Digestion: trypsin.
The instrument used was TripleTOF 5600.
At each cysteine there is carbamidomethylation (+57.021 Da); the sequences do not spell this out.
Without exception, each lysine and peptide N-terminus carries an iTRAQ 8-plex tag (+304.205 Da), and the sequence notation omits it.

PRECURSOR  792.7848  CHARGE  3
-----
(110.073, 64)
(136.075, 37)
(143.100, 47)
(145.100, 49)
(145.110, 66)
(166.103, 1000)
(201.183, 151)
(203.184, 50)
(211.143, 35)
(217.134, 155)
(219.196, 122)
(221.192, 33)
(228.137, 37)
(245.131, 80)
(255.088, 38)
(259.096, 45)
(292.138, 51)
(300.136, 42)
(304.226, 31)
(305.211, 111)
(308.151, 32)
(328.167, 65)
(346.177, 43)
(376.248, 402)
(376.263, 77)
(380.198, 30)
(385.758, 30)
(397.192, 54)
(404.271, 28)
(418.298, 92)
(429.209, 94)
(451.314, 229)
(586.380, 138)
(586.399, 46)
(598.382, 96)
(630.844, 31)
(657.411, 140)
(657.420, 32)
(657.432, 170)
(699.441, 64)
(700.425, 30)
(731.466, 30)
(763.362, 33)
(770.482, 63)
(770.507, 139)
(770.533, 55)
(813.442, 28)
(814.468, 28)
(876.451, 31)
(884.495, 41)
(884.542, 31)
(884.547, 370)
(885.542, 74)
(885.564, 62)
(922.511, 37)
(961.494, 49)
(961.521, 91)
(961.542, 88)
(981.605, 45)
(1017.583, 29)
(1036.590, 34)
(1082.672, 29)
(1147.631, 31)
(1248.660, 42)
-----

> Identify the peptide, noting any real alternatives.
APIALNPFTSVFDTFK
Assignment confidence: confident, 99%

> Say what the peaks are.
m/z 305.211: intact tag
m/z 328.167: internal PFT-H2O
m/z 346.177: internal PFT
m/z 376.248: b1
m/z 451.314: y1
m/z 586.380: b3
m/z 598.382: y2
m/z 657.420: b4
m/z 699.441: y3
m/z 770.507: b5
m/z 814.468: y4
m/z 884.547: b6
m/z 885.542: b6 isotope
m/z 961.521: y5
m/z 981.605: b7
m/z 1147.631: y7
m/z 1248.660: y8

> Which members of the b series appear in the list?
b1, b3, b4, b5, b6 and b7.

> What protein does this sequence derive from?
Lipocalin/cytosolic fatty-acid binding domain-containing protein (Ahy_A07g031359, A0A445C3N6), residues 314 to 329 (shared; other genes: 1).

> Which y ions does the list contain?
y1, y2, y3, y4, y5, y7 and y8.